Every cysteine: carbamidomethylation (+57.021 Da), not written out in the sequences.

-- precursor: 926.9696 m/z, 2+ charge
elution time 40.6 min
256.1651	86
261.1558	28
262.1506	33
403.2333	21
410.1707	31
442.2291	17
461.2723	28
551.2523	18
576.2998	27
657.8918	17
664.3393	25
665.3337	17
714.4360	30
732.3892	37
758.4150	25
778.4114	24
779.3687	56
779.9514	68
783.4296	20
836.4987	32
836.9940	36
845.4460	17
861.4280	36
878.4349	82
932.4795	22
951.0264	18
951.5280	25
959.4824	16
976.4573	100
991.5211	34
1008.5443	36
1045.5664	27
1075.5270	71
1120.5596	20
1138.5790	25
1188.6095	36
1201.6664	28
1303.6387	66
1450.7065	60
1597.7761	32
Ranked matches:
  GVVFFDLVDEGVDSLNK | high, 99%
PTMs: none
Precursor mass error: -0.4 ppm
Intensity explained: 49%
Bonds covered: 11 of 16
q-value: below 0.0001
Protein: DHHA1 domain-containing protein (MXAN_1985, Q1DAV3)
Residues: 244-260
Peaks accounted for:
m/z 256.1651: b3
m/z 261.1558: y2
m/z 403.2333: b4
m/z 410.1707: internal-FFD
m/z 461.2723: y4
m/z 576.2998: y5
m/z 665.3337: b6
m/z 732.3892: y7
m/z 778.4114: b7
m/z 861.4280: y8
m/z 976.4573: y9
m/z 1075.5270: y10
m/z 1188.6095: y11
m/z 1303.6387: y12
m/z 1450.7065: y13
m/z 1597.7761: y14

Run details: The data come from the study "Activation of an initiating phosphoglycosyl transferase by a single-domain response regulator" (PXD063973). Sample source (organism): Myxococcus xanthus DK 1622. The sample: strain: DK1622 background; material: cells. The protease used was trypsin. MS2 spectra: HCD, acquired on Orbitrap Exploris 480.